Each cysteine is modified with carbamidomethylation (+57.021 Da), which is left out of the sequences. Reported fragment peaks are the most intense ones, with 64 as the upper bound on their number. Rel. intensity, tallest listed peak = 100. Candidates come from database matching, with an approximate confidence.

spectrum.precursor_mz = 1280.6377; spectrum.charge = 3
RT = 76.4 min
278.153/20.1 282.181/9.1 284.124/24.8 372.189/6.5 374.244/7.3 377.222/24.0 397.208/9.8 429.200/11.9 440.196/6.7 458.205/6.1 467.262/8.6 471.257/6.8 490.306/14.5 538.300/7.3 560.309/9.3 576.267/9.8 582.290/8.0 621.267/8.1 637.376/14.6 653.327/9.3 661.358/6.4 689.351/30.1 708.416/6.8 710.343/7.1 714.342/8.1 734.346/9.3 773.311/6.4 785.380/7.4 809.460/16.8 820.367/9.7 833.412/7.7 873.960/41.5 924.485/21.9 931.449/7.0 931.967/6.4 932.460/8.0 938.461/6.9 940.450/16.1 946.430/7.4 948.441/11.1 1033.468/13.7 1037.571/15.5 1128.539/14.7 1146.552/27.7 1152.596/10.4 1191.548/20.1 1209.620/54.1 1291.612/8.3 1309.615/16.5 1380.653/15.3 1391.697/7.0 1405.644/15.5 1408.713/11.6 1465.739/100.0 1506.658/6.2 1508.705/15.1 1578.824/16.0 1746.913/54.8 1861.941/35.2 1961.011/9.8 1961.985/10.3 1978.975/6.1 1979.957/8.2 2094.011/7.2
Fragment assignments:
278.153,y2 +MK
377.222,y3 +V
490.306,y4 +I
637.376,y5 +F
708.416,y6 +A
809.460,y7 +T
924.485,y8 +D
1037.571,y9 +I
1152.596,y10 +D
1209.620,y11 +G
1408.713,y13 +QA
1465.739,y14 +G
1578.824,y15 +I
1746.913,y17 +PA
873.960,y17++
1861.941,y18 +D
1961.011,y19 +V
374.244,b3 +FII
560.309,b5 +GE
689.351,b6 +E
946.430,b8 +PC
1033.468,b9 +S
1146.552,b10 +I
1309.615,b11 +Y
1380.653,b12 +A
1508.705,b13 +Q
1978.975,b18
1391.697,y13-NH3
1128.539,b10-H2O
1291.612,b11-H2O
661.358,a6
282.181,PAI internal
284.124,DPA internal
372.189,GSNL internal
397.208,DPAI internal
429.200,IGEE internal
458.205,PCSI internal
467.262,PAIGQ internal
538.300,PAIGQA internal
621.267,PCSIY internal
1961.985,y19 isotope
1979.957,b18 isotope
Proposed peptide: FIIGEEPCSIYAQGSNLVDPAIGQAGDIDTAFIVMK
Chance of being right: 99%
Elemental formula: C171H267N41O55S2; Error: +3.0 ppm; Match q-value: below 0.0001; Source protein: Inositol 2-dehydrogenase (iolG, A0A6L9JH77); Protein positions: 180-215; Taxon: Photorhabdus laumondii; Neutral mass: 3838.891 Da; Residues whose order the peaks leave open: F1-I3, G4-E5, P7-C8, G14-L17, P20-A21, Q24-A25, M35-K36

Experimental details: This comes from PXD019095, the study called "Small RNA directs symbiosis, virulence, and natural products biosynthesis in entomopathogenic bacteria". Material from Photorhabdus laumondii was analysed. The digesting enzyme was trypsin. Instrument | Q Exactive.